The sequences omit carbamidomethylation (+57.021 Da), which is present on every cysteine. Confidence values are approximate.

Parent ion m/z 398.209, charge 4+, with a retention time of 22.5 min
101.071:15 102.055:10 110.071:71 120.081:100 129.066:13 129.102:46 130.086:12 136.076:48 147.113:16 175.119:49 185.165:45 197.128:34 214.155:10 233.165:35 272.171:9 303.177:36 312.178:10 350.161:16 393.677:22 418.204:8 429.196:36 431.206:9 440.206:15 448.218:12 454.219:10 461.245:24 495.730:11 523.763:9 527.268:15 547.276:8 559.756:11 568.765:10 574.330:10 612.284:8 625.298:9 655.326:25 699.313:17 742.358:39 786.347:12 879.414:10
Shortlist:
1. IVQIEQHSGASQHR (confidence 0.99)
Calculated mass: 1588.8070 Da
Cleavages seen: 7 of 13
Source protein: Intermembrane lipid transfer protein VPS13B (VPS13B, Q7Z7G8)
Location: 1805-1818
Residues the ladder does not order: I1-I4, E5-Q6, G9-A10, S11-Q12
Fragment assignments: Imm-H at 110.07 | y1 at 175.12 | a2 at 185.17 | y7 at 742.36 | y6 at 655.33 | y4 at 527.27 | Imm-Q at 101.07 | y9-NH3++ at 495.73 | y10-H2O++ at 559.76 | y8 at 879.41 | y2 at 312.18 | Imm-E at 102.06 | y10++ at 568.77 | y8-H2O++ at 431.21 | b10-NH3++ at 523.76

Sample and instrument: The origin of the sample is Homo sapiens. Sample details: strain: VCaP; material: prostate cancer cell line. The proteins underwent trypsin digestion. Acquisition: HCD on Q Exactive Plus.